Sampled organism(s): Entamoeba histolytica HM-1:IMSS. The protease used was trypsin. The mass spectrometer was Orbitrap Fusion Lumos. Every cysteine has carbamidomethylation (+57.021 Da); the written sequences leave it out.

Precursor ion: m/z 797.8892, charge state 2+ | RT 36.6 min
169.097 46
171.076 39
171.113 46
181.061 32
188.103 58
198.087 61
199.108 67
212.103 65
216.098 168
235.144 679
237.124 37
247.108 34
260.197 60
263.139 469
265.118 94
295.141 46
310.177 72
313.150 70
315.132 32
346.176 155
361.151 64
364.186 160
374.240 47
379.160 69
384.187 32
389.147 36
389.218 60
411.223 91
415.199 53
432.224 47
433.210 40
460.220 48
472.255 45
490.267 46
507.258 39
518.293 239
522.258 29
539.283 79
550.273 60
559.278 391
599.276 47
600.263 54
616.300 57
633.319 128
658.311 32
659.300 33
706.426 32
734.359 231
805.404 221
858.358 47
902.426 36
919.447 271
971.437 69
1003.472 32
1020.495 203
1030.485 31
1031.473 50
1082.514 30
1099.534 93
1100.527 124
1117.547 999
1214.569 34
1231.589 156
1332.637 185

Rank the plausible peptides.
  VYTNPTNATDGSNIK (confidence 99%)

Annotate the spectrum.
260.20 (y2); 374.24 (y3); 518.29 (y5); 633.32 (y6); 805.40 (y8); 919.45 (y9); 1020.50 (y10); 1117.55 (y11); 559.28 (y11 2+); 1231.59 (y12); 616.30 (y12 2+); 1332.64 (y13); 263.14 (b2); 364.19 (b3); 902.43 (y9-NH3); 1003.47 (y10-NH3); 1099.53 (y11-H2O); 1100.53 (y11-NH3); 550.27 (y11-H2O 2+); 1214.57 (y12-NH3); 346.18 (b3-H2O); 659.30 (b6-NH3); 235.14 (a2); 171.11 (internal-PT-CO); 188.10 (internal-TN-CO); 198.09 (internal-TN-H2O); 199.11 (internal-PT); 212.10 (internal-NP); 216.10 (internal-TN); 237.12 (internal-YT-CO); 247.11 (internal-YT-H2O); 265.12 (internal-YT); 295.14 (internal-TNP-H2O); 313.15 (internal-TNP); 361.15 (internal-YTN-H2O); 379.16 (internal-YTN); 384.19 (internal-PTNA); 600.26 (internal-PTNATD)